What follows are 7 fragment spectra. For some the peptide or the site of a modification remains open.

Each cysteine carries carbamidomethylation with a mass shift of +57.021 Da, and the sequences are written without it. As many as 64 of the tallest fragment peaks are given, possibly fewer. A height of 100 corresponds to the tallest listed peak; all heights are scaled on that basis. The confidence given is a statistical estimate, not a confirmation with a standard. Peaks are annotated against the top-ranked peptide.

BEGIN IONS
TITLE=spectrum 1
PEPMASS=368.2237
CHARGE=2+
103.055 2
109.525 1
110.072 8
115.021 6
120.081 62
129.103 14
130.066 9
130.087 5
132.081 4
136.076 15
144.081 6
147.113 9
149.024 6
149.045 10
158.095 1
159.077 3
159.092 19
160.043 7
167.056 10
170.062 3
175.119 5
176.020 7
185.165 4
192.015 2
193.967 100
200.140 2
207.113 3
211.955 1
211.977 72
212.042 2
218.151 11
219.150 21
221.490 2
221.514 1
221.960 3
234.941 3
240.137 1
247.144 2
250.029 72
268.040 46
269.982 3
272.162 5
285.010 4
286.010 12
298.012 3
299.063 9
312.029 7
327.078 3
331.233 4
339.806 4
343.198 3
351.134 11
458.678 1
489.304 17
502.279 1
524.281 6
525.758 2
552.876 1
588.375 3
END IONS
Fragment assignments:
y1: 147.113
y2: 218.151
y3: 331.233
y5: 489.304
y6: 588.375
b2: 247.144
y1-H2O: 129.103
y1-NH3: 130.087
y2-H2O: 200.140
a2: 219.150
int. SAL: 272.162
int. SALA: 343.198
immonium F: 120.081
Sequences that fit: {"FVSALAK": 0.65}

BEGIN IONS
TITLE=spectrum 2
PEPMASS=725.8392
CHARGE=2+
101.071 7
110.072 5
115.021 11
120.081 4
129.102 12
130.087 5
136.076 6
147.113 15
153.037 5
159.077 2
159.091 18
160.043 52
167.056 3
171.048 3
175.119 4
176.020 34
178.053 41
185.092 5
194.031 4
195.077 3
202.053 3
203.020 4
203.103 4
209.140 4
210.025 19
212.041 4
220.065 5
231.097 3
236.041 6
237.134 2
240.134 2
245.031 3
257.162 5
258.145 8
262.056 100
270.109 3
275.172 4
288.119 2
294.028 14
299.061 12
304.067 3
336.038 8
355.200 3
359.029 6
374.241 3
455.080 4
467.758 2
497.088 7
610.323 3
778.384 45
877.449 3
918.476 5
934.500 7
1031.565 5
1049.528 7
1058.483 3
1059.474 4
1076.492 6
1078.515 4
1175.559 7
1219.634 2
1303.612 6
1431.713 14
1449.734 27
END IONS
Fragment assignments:
y1: 175.119
y7: 778.384
y8: 877.449
y10: 1078.515
a2: 159.077
immonium Y: 136.076
immonium W: 159.091
Sequences that fit: {"GEWSNVPAYNASR": 0.40}

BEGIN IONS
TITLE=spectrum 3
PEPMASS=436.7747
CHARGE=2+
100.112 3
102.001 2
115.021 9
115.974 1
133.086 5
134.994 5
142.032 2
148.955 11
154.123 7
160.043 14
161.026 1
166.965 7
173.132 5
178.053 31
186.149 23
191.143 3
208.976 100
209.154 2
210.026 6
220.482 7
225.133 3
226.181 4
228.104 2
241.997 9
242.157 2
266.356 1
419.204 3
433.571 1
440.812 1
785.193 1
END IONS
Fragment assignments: nothing assigned
Sequences that fit: none found

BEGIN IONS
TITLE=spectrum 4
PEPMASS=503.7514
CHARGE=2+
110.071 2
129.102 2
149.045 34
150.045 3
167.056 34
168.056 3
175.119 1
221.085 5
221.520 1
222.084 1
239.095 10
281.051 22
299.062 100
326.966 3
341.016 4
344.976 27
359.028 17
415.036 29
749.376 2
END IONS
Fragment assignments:
y1: 175.119
y6: 749.376
Sequences that fit: {"AWEETSKR": 0.60}

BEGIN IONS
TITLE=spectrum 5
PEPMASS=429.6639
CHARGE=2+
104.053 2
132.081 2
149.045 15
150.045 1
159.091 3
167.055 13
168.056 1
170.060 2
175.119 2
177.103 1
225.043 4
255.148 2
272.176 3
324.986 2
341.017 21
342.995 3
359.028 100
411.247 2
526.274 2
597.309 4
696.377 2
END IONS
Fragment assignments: nothing assigned
Sequences that fit: no peptide assigned

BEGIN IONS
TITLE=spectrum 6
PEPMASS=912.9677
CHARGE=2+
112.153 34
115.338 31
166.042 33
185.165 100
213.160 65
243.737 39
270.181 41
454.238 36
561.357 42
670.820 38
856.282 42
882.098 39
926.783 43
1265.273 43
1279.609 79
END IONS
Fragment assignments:
y10: 1279.609
b2: 213.160
b3: 270.181
a2: 185.165
Sequences that fit: {"VLGYIYDQNGDLLWR": 0.60}

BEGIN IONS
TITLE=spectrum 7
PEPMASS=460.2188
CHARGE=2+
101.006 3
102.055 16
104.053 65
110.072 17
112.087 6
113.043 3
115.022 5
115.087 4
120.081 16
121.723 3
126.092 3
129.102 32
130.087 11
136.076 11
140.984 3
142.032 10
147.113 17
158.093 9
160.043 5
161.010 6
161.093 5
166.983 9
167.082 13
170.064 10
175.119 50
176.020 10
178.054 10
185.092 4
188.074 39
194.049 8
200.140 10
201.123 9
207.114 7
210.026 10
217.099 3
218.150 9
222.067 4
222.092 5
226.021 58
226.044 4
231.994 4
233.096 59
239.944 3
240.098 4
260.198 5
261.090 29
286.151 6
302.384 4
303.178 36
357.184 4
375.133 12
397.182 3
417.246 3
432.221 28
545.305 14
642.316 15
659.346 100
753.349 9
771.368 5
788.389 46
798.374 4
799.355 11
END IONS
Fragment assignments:
y1: 175.119
y4: 432.221
y5: 545.305
y7: 659.346
y8: 788.389
b2: 261.090
b4: 375.133
y1-NH3: 158.093
y2-H2O: 286.151
y7-NH3: 642.316
y8-NH3: 771.368
a2: 233.096
immonium E: 102.055
immonium M: 104.053
immonium R-NH3: 112.087
Sequences that fit: {"MEGGLAGER": 0.75}

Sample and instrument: Proteins were subjected to digestion with trypsin. Source instrument: Orbitrap Fusion. These are deconvoluted peaks, so an ion of higher charge, the precursor included, can appear at its 1+ m/z.